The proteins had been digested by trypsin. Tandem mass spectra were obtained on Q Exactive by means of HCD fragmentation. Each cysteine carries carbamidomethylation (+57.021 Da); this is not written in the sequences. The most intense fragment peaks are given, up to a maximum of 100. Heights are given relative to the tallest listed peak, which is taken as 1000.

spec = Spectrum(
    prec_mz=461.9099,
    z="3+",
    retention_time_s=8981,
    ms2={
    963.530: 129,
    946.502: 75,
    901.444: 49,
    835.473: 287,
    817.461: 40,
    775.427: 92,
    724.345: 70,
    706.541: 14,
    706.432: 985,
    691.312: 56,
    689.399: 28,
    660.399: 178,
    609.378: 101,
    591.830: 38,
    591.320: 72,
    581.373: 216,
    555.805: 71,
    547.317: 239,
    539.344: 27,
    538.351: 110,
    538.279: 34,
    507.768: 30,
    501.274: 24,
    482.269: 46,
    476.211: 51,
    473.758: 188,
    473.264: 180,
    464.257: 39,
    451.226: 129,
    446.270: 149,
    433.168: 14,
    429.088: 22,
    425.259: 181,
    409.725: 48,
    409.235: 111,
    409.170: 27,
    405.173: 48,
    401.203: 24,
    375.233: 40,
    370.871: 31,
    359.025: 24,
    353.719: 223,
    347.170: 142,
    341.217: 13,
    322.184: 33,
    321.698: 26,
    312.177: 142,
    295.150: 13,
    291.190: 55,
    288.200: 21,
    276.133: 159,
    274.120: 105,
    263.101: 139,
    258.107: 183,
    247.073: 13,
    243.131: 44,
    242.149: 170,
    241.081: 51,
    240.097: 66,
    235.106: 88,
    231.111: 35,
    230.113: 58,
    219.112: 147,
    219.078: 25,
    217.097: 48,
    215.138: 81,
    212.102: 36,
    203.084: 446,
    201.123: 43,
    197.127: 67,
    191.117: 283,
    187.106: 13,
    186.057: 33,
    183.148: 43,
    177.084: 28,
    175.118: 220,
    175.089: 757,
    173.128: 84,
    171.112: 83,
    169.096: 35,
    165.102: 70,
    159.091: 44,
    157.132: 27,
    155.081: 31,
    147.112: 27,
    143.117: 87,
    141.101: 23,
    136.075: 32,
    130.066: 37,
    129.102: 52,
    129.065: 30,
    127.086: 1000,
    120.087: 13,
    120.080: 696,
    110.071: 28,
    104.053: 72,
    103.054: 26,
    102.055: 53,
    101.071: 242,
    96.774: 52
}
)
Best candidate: AMAFQEPALLHR [0.99]
Formula: C62H98N18O16S
Calculated mass: 1382.7129 Da
Precursor mass error: -3.6 ppm
Explained intensity: 60%
Peak annotations: y6 706.432, a2 175.089, immonium F 120.080, b2 203.084, y7 835.473, internal AF-CO 191.117, immonium Q 101.071, y6^2+ 353.719, y1 175.118, y8-NH3^2+ 473.758, internal QE 258.107, y3 425.259, y8-H2O^2+ 473.264, internal FQ 276.133, internal AF 219.112, y2 312.177, internal AFQ 347.170, y8 963.530, y7-H2O^2+ 409.235, b3 274.120, y5 609.378, y8-NH3 946.502, immonium M 104.053, y10^2+ 591.320, y9^2+ 555.805, internal QE-H2O 240.097, internal QE-CO 230.113, immonium E 102.055, internal AFQE 476.211, y7-NH3^2+ 409.725, internal FQE 405.173, y8^2+ 482.269, y7-H2O 817.461, internal PA 169.096, y9^3+ 370.871, immonium H 110.071, y6-NH3 689.399, internal PA-CO 141.101, y2-NH3 295.150